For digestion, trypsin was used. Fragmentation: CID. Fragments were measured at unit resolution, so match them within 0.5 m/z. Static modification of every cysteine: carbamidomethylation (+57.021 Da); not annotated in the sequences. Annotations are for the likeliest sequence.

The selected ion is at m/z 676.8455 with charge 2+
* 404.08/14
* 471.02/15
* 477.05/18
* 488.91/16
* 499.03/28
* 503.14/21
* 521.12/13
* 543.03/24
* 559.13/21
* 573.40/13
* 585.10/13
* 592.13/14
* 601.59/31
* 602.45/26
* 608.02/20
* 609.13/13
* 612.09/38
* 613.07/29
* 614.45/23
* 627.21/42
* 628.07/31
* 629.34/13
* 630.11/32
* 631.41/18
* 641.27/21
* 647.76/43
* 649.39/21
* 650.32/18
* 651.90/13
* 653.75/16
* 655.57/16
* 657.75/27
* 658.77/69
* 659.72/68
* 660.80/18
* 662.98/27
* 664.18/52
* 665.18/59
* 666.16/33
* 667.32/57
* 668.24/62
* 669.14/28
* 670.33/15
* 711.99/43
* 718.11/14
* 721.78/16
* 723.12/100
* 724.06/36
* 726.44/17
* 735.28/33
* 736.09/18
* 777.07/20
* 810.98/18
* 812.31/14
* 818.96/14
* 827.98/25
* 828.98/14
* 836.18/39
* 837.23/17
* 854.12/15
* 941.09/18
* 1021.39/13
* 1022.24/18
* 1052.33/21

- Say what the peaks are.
  y4 at 404.08, y5 at 503.14, y6 at 666.16, y7 at 723.12, y8 at 836.18, y9 at 1022.24, b5 at 630.11, b4-H2O at 499.03, a4 at 488.91, b5-H2O or y11(2+) at 612.09, y7 M+1 at 724.06, y8 M+1 at 837.23

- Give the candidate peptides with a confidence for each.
  ESNWIGYVAVSK
Conf.: 98%